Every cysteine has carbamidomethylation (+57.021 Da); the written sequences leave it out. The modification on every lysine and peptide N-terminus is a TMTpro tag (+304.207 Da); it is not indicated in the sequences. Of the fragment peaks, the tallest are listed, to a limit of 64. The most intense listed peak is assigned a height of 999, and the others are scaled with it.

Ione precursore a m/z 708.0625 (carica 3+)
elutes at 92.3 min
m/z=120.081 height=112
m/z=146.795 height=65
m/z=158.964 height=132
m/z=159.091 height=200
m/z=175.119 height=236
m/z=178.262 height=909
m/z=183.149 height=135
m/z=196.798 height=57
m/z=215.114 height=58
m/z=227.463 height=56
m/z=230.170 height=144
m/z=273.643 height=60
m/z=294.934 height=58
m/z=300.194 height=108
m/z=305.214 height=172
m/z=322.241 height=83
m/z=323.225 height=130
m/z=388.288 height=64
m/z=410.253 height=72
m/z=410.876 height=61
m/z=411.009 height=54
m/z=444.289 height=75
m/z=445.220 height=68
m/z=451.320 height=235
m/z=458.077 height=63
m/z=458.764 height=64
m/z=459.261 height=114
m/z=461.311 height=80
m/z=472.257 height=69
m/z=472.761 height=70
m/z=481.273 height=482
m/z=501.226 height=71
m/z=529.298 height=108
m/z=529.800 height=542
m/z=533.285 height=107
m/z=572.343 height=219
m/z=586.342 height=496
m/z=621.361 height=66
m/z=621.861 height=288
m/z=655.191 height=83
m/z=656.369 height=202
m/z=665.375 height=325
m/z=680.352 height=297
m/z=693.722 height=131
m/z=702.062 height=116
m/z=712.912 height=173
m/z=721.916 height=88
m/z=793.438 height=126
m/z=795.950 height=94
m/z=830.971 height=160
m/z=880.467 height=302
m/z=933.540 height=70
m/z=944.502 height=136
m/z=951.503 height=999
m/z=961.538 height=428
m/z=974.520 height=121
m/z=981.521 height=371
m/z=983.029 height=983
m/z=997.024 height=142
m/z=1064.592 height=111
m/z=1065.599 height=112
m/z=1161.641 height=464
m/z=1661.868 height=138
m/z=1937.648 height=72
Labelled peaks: 175.119 [y1], 533.285 [y4], 680.352 [y5], 793.438 [y6], 880.467 [y7], 951.503 [y8], 1064.592 [y9], 1161.641 [y10], 1661.868 [y15], 461.311 [b1], 961.538 [b6], 481.273 [b6²⁺], 529.800 [b7²⁺], 586.342 [b8²⁺], 621.861 [b9²⁺], 665.375 [b10²⁺], 721.916 [b11²⁺], 830.971 [b13²⁺], 445.220 [y3-NH3], 944.502 [b6-NH3], 472.761 [b6-NH3²⁺], 656.369 [b10-H2O²⁺], 712.912 [b11-H2O²⁺], 933.540 [a6], 702.062 [parent-H2O³⁺], 120.081 [imm. F], 159.091 [imm. W], 305.214 [cleaved tag], 1065.599 [y9 13C]
Candidate peptides:
1. RPTSTNPIASIFAWTR (0.99)
Modifications: only the fixed ones
Molecular formula: C90[13C]7H153N25[15N]2O26
Theoretical neutral mass: 2121.1656 Da
Error: +0.1 ppm
Backbone bonds with an ion: 10 of 15
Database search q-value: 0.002
Observed mass: 2121.166 Da
Residues the ladder does not order: P2-N6, W14-T15

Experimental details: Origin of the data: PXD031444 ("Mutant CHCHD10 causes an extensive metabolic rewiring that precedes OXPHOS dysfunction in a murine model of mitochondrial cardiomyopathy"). Derived from Mus musculus. Experimental condition: material: heart. enzyme=trypsin. Precursors were fragmented using HCD; instrument: Orbitrap Fusion Lumos.